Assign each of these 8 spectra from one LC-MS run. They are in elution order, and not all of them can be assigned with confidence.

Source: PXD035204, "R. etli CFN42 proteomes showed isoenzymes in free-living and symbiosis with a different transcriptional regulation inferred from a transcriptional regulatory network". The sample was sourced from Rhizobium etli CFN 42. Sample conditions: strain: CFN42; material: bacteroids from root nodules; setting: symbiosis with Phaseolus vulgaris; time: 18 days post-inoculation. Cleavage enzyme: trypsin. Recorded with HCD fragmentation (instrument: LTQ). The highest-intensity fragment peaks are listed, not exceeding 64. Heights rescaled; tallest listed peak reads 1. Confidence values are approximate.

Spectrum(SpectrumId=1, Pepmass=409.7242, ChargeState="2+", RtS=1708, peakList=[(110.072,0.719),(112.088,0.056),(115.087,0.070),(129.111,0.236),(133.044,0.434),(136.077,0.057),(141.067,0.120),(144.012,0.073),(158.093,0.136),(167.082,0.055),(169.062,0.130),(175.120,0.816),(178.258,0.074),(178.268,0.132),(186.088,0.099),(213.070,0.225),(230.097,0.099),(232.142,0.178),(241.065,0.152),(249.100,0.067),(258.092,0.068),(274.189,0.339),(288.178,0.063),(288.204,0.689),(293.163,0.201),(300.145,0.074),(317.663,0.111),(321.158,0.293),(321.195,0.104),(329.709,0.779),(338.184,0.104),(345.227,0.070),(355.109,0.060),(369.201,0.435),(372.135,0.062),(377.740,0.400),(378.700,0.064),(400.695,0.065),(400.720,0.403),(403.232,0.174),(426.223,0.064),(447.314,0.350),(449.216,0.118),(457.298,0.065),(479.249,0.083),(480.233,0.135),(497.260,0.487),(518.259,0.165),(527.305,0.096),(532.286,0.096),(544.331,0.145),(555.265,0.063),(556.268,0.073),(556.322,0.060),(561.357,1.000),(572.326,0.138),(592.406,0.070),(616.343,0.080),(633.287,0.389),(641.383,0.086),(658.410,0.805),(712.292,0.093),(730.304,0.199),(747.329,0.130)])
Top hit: IAHQHGR
Posterior probability: 80%
Observed mass: 817.434 Da
Peak identities: 175.12 is y1, 110.07 is H immonium, 497.26 is y4, 369.20 is y3, 400.72 is precursor-H2O²⁺, 232.14 is y2, 158.09 is y1-NH3, 480.23 is y4-NH3, 317.66 is y5²⁺, 479.25 is y4-H2O, 112.09 is R-NH3 immonium

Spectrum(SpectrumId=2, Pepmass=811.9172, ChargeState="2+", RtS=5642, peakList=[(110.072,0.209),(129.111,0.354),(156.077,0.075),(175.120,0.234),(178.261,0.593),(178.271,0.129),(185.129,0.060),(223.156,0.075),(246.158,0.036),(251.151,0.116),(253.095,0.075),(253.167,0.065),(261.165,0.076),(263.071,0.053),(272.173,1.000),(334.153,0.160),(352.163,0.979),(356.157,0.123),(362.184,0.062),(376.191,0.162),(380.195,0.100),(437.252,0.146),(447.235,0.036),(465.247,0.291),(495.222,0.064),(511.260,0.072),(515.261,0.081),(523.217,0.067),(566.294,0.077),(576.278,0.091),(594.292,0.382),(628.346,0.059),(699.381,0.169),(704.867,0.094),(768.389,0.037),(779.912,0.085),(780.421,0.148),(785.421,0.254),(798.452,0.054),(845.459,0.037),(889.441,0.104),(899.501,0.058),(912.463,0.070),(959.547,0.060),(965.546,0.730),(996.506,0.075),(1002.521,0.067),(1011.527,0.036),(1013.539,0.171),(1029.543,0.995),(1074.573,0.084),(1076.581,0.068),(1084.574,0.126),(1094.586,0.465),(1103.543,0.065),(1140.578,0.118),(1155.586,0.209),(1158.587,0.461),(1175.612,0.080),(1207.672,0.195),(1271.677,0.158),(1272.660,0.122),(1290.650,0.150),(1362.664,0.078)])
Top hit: VDHIEPSPEM[Oxidation]LALR
Posterior probability: 90%
Cleavages seen: 6 of 13 | Source protein: Cytochrome p450 monooxygenase protein (RHE_PD00252, Q8KLD9) | Species: Rhizobium etli | Observed mass: 1621.820 Da | Residues the ladder does not order: V1-D2, P6-S7, P8-L13
Peak identities: 1029.54 is y9, 352.16 is b3, 965.55 is y9-CH4SO, 1094.59 is y10-CH4SO, 1158.59 is y10, 594.29 is b5, 465.25 is b4, 175.12 is y1, 110.07 is H immonium, 1207.67 is y11-CH4SO, 334.15 is b3-H2O, 1271.68 is y11, 437.25 is a4, 1140.58 is y10-H2O, 380.20 is int HIE, 704.87 is y12²⁺, 576.28 is b5-H2O, 566.29 is a5, 495.22 is int DHIE, 362.18 is int HIE-H2O, 845.46 is y7, 447.24 is b4-H2O, 1011.53 is y9-H2O

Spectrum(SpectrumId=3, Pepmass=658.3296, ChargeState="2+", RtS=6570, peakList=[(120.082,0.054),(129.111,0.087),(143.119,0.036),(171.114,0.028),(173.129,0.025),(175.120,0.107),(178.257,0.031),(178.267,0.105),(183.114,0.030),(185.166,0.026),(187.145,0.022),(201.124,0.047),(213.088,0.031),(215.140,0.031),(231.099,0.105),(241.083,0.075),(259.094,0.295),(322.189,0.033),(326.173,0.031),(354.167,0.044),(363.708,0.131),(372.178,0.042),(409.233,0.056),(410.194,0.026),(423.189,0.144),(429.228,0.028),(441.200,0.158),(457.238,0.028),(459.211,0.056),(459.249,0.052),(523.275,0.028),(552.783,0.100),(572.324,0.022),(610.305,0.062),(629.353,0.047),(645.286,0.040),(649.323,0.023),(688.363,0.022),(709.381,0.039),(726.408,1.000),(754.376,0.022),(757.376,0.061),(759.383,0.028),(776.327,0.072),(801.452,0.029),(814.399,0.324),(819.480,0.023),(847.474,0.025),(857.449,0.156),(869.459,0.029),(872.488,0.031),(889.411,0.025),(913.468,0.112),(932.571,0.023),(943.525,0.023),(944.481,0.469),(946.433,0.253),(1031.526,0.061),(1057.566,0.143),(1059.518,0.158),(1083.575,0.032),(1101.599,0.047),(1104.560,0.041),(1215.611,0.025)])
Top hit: EEISMPGLHFR
Posterior probability: 99%
Cleavages seen: 8 of 10 | Source protein: Protein HflK (hflK, Q2K6H0) | Species: Rhizobium etli | Observed mass: 1314.645 Da | Residues the ladder does not order: G7-L8
Peak identities: 726.41 is y6, 944.48 is y8, 259.09 is b2, 441.20 is b4-H2O, 857.45 is y7, 1057.57 is y9, 363.71 is y6²⁺, 175.12 is y1, 231.10 is a2, 241.08 is b2-H2O, 459.21 is b4, 120.08 is F immonium, 459.25 is y3, 629.35 is y5, 201.12 is int IS, 354.17 is b3-H2O, 372.18 is b3, 709.38 is y6-NH3, 143.12 is int GL-CO, 322.19 is y2, 183.11 is int IS-H2O, 429.23 is y7²⁺, 171.11 is int GL, 173.13 is int IS-CO, 649.32 is precursor-H2O²⁺
Probable second peptide in the scan: ERTEEMLGLVGFSNPHR (3+, m/z 658.00): 409.23 is y3, 523.28 is y4, 610.31 is y5, 645.29 is b5, 757.38 is y6, 776.33 is b6, 814.40 is y7, 889.41 is b7, 913.47 is y8, 946.43 is b8, 1059.52 is b9, 1083.58 is y10, 1215.61 is b11

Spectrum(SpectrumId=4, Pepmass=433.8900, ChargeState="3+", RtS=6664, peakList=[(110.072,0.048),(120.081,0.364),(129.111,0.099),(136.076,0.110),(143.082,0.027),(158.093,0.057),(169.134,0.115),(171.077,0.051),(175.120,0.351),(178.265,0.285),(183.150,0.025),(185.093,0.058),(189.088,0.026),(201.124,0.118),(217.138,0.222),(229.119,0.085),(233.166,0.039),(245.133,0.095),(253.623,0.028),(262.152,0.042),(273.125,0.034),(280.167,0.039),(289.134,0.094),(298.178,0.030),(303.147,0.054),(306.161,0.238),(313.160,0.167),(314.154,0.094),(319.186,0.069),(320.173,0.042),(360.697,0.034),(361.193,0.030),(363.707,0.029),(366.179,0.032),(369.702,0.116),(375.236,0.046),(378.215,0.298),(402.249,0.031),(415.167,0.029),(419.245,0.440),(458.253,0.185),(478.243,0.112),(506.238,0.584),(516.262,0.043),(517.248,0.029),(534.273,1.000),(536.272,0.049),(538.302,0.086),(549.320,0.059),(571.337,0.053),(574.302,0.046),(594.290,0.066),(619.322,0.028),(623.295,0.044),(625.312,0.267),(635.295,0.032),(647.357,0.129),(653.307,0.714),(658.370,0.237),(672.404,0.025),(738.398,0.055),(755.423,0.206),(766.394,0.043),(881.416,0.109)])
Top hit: YRGEFLDLMR
Posterior probability: 99%
Cleavages seen: 7 of 9 | Source protein: Probable sugar kinase protein (RHE_CH00135, Q2KDX6) | Species: Rhizobium etli | Observed mass: 1298.648 Da | Residues the ladder does not order: Y1-R2, G3-E4
Peak identities: 534.27 is y4, 653.31 is b5, 506.24 is b4, 419.25 is y3, 120.08 is F immonium, 175.12 is y1, 625.31 is a5, 306.16 is y2, 217.14 is int LM-CO, 647.36 is y5, 201.12 is int LD-CO, 478.24 is a4, 136.08 is Y immonium, 881.42 is b7, 245.13 is int LM, 289.13 is y2-NH3, 229.12 is int LD, 158.09 is y1-NH3, 738.40 is a6, 303.15 is b2-NH3, 766.39 is b6, 516.26 is y4-H2O, 320.17 is b2, 635.30 is b5-H2O, 517.25 is y4-NH3, 253.62 is b4²⁺

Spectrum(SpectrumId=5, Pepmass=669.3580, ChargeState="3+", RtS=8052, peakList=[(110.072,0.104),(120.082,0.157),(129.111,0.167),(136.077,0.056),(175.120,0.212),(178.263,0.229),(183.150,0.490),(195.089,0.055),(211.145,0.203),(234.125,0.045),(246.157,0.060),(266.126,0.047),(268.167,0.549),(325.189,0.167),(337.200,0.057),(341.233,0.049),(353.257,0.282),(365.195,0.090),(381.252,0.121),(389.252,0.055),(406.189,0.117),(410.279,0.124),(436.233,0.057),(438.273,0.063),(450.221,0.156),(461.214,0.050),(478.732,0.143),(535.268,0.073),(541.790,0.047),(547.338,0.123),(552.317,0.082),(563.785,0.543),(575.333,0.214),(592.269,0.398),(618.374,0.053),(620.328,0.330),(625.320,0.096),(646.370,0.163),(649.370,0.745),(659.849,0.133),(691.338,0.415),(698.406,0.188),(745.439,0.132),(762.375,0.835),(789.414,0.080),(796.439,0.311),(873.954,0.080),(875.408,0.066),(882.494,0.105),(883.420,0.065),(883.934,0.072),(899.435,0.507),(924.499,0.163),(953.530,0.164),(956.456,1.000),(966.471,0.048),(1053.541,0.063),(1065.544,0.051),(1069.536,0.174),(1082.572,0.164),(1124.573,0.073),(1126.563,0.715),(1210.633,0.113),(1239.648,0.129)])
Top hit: AIRPM[Oxidation]LPSAEQFPYTLR
Posterior probability: 99%
Cleavages seen: 10 of 16 | Source protein: Polyribonucleotide nucleotidyltransferase (pnp, Q2KE00) | Species: Rhizobium etli | Observed mass: 2005.052 Da | Residues the ladder does not order: A1-R3, P4-L6, P7-S8, T15-L16
Peak identities: 649.37 is y5, 796.44 is y6, 175.12 is y1, 698.41 is b6, 325.19 is y5²⁺, 953.53 is b9, 1082.57 is b10, 924.50 is y7, 120.08 is F immonium, 1210.63 is b11, 882.49 is b8, 552.32 is y4, 1124.57 is y9, 1053.54 is y8, 136.08 is Y immonium, 389.25 is y3, 1065.54 is b10-NH3, 341.23 is b3, 541.79 is b10²⁺

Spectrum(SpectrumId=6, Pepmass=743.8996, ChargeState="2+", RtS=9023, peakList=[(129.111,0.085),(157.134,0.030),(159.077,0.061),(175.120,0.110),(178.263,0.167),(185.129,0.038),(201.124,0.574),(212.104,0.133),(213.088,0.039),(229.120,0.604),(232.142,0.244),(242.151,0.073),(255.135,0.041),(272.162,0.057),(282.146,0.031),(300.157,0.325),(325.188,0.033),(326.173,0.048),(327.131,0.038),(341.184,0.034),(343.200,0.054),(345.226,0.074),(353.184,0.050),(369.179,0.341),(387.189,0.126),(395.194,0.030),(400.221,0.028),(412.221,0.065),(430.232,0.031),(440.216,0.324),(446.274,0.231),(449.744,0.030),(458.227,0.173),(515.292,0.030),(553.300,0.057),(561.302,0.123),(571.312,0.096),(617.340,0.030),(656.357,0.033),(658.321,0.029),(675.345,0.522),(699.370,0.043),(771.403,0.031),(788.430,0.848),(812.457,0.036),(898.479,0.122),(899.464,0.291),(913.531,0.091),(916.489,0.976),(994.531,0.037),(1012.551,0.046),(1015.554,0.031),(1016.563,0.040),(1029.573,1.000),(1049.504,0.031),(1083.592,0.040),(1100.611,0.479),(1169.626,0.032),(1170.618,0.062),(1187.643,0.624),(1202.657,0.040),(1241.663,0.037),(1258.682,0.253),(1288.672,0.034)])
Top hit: DLASALQLNDTIGR
Posterior probability: 99%
Cleavages seen: 12 of 13 | Source protein: Glucose-6-phosphate 1-dehydrogenase (zwf1, Q2KCB6) | Species: Rhizobium etli | Observed mass: 1485.785 Da | Residues the ladder does not order: D1-L2
Peak identities: 1029.57 is y9, 916.49 is y8, 788.43 is y7, 1187.64 is y11, 229.12 is b2, 201.12 is a2, 675.35 is y6, 1100.61 is y10, 369.18 is b4-H2O, 300.16 is b3, 440.22 is b5-H2O, 899.46 is y8-NH3, 1258.68 is y12, 232.14 is y2, 446.27 is y4, 458.23 is b5, 387.19 is b4, 561.30 is y5, 898.48 is y8-H2O, 175.12 is y1, 571.31 is b6, 345.23 is y3, 242.15 is int LQ, 1170.62 is y11-NH3, 159.08 is int AS, 272.16 is a3, 553.30 is b6-H2O, 343.20 is int LASA, 1012.55 is y9-NH3, 699.37 is b7, 1083.59 is y10-NH3, 185.13 is int LA, 1241.66 is y12-NH3, 812.46 is b8, 1169.63 is y11-H2O, 771.40 is y7-NH3, 430.23 is a5, 282.15 is b3-H2O, 515.29 is y9²⁺, 449.74 is y8-H2O²⁺, 157.13 is int LA-CO, 658.32 is y6-NH3, 400.22 is int SALQ

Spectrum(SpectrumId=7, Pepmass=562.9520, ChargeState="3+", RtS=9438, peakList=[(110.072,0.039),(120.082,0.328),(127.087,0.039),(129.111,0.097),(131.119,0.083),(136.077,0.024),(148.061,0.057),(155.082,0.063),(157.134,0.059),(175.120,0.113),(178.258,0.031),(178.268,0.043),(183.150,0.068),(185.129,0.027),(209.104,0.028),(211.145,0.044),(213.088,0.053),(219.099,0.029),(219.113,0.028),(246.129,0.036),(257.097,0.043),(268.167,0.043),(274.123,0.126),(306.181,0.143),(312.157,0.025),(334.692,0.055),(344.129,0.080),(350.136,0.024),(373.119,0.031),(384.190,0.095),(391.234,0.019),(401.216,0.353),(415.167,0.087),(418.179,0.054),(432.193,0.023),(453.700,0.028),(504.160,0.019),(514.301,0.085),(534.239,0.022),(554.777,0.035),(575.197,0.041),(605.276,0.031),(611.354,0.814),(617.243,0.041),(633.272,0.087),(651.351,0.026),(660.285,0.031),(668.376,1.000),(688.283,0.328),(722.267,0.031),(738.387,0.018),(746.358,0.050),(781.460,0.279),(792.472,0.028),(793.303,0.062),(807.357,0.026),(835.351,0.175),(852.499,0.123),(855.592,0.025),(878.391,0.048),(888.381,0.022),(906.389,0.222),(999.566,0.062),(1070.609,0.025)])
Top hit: LC[Carbamidomethyl]PDMAFAIGPLPER
Posterior probability: 99%
Cleavages seen: 10 of 14 | Source protein: Exopolysaccharide polymerization protein (pssK, Q2K5A5) | Species: Rhizobium etli | Observed mass: 1685.834 Da | Residues the ladder does not order: L1-C2, P3-M5, P13-E14
Peak identities: 668.38 is y6, 611.35 is y5, 401.22 is y3, 120.08 is F immonium, 688.28 is b6, 781.46 is y7, 906.39 is b8, 835.35 is b7, 306.18 is y5²⁺, 274.12 is b2, 852.50 is y8, 175.12 is y1, 384.19 is y3-NH3, 415.17 is int PDMA, 633.27 is int PDMAFA, 514.30 is y4, 344.13 is int PDM, 183.15 is int PL-CO, 155.08 is int GP, 999.57 is y9, 157.13 is int AI-CO, 334.69 is y6²⁺, 213.09 is int PD, 878.39 is a8, 211.15 is int PL, 268.17 is int IGP, 617.24 is b5, 127.09 is int GP-CO, 246.13 is a2, 660.29 is a6, 373.12 is int C[Carbamidomethyl]PD, 219.11 is int AF, 185.13 is int AI, 651.35 is y6-NH3, 807.36 is a7, 1070.61 is y10, 888.38 is b8-H2O, 504.16 is int C[Carbamidomethyl]PDM, 391.23 is y7²⁺

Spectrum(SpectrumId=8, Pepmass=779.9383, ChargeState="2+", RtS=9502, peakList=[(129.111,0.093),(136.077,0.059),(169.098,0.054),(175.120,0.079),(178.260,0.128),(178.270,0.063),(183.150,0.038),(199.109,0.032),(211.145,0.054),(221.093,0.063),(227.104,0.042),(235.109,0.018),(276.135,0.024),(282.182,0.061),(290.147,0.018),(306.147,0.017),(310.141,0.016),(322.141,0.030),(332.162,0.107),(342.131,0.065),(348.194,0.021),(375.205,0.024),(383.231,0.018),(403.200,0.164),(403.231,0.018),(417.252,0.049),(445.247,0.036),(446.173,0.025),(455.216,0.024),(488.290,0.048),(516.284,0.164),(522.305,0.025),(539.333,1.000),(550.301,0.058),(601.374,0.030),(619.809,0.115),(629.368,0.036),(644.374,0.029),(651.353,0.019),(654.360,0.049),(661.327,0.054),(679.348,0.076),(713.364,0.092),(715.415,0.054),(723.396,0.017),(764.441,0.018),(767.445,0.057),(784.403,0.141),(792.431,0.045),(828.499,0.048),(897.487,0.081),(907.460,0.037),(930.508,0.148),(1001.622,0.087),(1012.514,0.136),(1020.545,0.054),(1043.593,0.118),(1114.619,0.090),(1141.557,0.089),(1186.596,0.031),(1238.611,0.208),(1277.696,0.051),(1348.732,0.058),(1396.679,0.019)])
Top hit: IPAYALYIDPPLGR
Posterior probability: 99%
Cleavages seen: 10 of 13 | Source protein: Probable mercury(II) reductase protein (RHE_PE00270, Q2K0R0) | Species: Rhizobium etli | Observed mass: 1557.862 Da | Residues the ladder does not order: P10-G13
Peak identities: 539.33 is y5, 403.20 is int PAYA, 516.28 is b5, 930.51 is y8, 1043.59 is y9, 332.16 is int PAY, 175.12 is y1, 679.35 is int PAYALY, 282.18 is b3, 136.08 is Y immonium, 1348.73 is y12, 767.45 is y7, 169.10 is int PA, 211.15 is b2, 1020.55 is b9, 1277.70 is y11, 654.36 is y6, 417.25 is a4, 488.29 is a5, 792.43 is b7, 183.15 is a2, 445.25 is b4, 629.37 is b6, 601.37 is a6, 522.31 is y9²⁺, 348.19 is int YAL, 764.44 is a7, 235.11 is int AY, 723.40 is y13²⁺, 306.15 is int AYA, 310.14 is int DPP
Probable second peptide in the scan: YGTPEDLAYFIDR (2+, m/z 780.38): 221.09 is b2, 290.15 is y2, 322.14 is b3, 403.23 is y3, 550.30 is y4, 713.36 is y5, 784.40 is y6, 897.49 is y7, 1012.51 is y8, 1141.56 is y9, 1238.61 is y10, 1396.68 is y12